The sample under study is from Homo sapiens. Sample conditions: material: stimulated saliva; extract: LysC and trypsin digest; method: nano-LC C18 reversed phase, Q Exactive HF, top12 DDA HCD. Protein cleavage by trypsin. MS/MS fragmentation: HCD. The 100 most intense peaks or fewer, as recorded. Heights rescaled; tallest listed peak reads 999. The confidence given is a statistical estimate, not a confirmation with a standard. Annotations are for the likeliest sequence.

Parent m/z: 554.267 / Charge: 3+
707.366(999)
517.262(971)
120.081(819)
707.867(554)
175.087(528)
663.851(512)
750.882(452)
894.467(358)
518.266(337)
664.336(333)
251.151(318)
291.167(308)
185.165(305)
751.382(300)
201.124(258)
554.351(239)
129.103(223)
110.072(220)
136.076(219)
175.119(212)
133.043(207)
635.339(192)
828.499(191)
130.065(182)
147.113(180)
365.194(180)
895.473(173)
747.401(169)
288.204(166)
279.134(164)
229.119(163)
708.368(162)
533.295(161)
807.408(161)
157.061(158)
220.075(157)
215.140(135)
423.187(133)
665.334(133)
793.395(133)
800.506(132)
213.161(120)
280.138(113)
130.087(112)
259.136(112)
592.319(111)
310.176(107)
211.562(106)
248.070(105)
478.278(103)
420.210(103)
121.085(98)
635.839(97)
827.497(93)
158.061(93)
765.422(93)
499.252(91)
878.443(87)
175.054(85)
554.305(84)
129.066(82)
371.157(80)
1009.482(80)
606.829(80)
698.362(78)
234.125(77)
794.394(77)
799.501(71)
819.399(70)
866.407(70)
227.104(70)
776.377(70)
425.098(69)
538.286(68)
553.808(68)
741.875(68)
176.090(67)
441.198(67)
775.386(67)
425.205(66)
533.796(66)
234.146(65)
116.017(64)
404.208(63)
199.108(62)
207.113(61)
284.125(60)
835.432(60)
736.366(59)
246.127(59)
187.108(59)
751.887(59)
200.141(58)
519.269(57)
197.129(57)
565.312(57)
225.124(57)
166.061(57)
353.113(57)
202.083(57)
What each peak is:
| m/z | ion |
|---|---|
| 175.119 | y1 +R |
| 288.204 | y2 +L |
| 565.312 | y4 +YN |
| 765.422 | y6 +SL |
| 533.295 | y9 2+ +GSR |
| 606.829 | y10 2+ +F |
| 635.339 | y11 2+ +G |
| 663.851 | y12 2+ +G |
| 707.366 | y13 2+ +S |
| 750.882 | y14 2+ +S |
| 248.070 | b2 +C(cam)S |
| 698.362 | y13-H2O 2+ |
| 741.875 | y14-H2O 2+ |
| 133.043 | a1 |
| 220.075 | a2 |
| 202.083 | internal-SGG |
| 120.081 | immonium F |
| 136.076 | immonium Y |
| 121.085 | immonium F 13C |
| 533.796 | y9 2+ 13C |
| 635.839 | y11 2+ 13C |
| 707.867 | y13 2+ 13C |
| 708.368 | y13 2+ 13C2 |
| 751.382 | y14 2+ 13C |
| 751.887 | y14 2+ 13C2 |
Best hit: C(cam)SSGGFGSRSLYNLR
ID confidence: almost certain
Next best: none close
PTMs: carbamidomethylation on C1
Matched intensity: 36%
Taxon: Homo sapiens
Precursor neutral mass: 1659.779 Da